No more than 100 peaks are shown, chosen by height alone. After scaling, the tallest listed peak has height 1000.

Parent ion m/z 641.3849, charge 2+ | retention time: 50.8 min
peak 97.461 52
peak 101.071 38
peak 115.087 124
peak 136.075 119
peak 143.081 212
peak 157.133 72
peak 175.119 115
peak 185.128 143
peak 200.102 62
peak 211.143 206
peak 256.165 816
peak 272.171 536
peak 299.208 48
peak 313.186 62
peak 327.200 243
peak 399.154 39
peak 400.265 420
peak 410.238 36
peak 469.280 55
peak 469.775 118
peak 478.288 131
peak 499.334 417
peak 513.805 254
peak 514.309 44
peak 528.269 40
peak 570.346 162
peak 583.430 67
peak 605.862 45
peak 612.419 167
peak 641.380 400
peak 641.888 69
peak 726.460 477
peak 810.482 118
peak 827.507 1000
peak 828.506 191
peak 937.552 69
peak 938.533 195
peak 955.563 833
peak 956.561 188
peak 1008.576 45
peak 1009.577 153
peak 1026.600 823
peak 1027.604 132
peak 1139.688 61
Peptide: AALAQTNIVKPR
Confidence: very high, 99%
Mods: none
Share of listed intensity explained: 93%
Cleavages seen: 11 of 11
Residues whose order the peaks leave open: none
Ion assignments: 827.507 = y7; 955.563 = y8; 1026.600 = y9; 256.165 = b3; 272.171 = y2; 726.460 = y6; 400.265 = y3; 499.334 = y4; 641.380 = precursor++; 513.805 = y9++; 327.200 = b4; 143.081 = b2; 938.533 = y8-NH3; 828.506 = y7 isotope; 956.561 = y8 isotope; 612.419 = y5; 570.346 = y10++; 1009.577 = y9-NH3; 185.128 = internal AL; 1027.604 = y9 isotope; 478.288 = y8++; 115.087 = a2; 810.482 = y7-NH3; 469.775 = y8-NH3++; 175.119 = y1; 157.133 = internal AL-CO; 937.552 = y8-H2O; 200.102 = internal AQ; 313.186 = internal LAQ; 1139.688 = y10; 469.280 = y8-H2O++; 299.208 = a4; 605.862 = y11++; 514.309 = y9++ isotope; 101.071 = imm(Q)

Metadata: Taxonomy: Chlamydomonas reinhardtii. The sample: material: soluble secretome of mating gametes; extract: SDS-PAGE gel slice, tryptic digest. Proteins were cut into peptides with trypsin. The measurements were made on Orbitrap Fusion.